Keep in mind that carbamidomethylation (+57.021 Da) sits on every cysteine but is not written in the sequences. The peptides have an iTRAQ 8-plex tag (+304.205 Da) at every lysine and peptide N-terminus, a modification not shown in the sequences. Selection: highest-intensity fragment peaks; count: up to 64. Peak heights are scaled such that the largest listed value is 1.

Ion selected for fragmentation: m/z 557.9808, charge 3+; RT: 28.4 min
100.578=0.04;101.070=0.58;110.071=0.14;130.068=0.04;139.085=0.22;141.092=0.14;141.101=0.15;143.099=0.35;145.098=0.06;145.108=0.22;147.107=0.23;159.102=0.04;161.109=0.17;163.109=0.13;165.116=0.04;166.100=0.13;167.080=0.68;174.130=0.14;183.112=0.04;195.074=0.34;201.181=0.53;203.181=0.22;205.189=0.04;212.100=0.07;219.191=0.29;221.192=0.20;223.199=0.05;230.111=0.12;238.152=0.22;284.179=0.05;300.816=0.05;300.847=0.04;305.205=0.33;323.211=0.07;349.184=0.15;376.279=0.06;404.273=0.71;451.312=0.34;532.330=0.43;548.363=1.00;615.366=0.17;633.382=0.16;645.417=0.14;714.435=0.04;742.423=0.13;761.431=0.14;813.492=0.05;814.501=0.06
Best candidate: VQTQVS[+79.9663]PPK
Estimated confidence: 99%
Mods: phosphorylation on S6 | Elemental formula: C57[13C]14H123N18[15N]2O23P | Calculated monoisotopic mass: 1670.9218 Da | Precursor error: -0.7 ppm | Bond coverage: 7 of 8 | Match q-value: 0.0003 | Protein's organism: Drosophila melanogaster | Residues whose order the peaks leave open: V5-S6
Explained peaks:
100.578=0.04 unassigned;101.070=0.58 imm Q;110.071=0.14 unassigned;130.068=0.04 unassigned;139.085=0.22 unassigned;141.092=0.14 unassigned;141.101=0.15 unassigned;143.099=0.35 unassigned;145.098=0.06 unassigned;145.108=0.22 unassigned;147.107=0.23 unassigned;159.102=0.04 unassigned;161.109=0.17 unassigned;163.109=0.13 unassigned;165.116=0.04 unassigned;166.100=0.13 unassigned;167.080=0.68 unassigned;174.130=0.14 unassigned;183.112=0.04 unassigned;195.074=0.34 unassigned;201.181=0.53 unassigned;203.181=0.22 unassigned;205.189=0.04 unassigned;212.100=0.07 unassigned;219.191=0.29 unassigned;221.192=0.20 unassigned;223.199=0.05 unassigned;230.111=0.12 unassigned;238.152=0.22 unassigned;284.179=0.05 unassigned;300.816=0.05 unassigned;300.847=0.04 unassigned;305.205=0.33 unassigned;323.211=0.07 y3^2+;349.184=0.15 unassigned;376.279=0.06 a1;404.273=0.71 b1;451.312=0.34 y1;532.330=0.43 b2;548.363=1.00 y2;615.366=0.17 b3-H2O;633.382=0.16 b3;645.417=0.14 y3;714.435=0.04 y4-H3PO4;742.423=0.13 unassigned;761.431=0.14 b4;813.492=0.05 y5-H3PO4;814.501=0.06 unassigned

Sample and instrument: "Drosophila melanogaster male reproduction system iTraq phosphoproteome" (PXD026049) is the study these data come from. Sample source (organism): Drosophila melanogaster. The peptides come from proteins digested with trypsin. Recorded with HCD fragmentation (instrument: Q Exactive HF).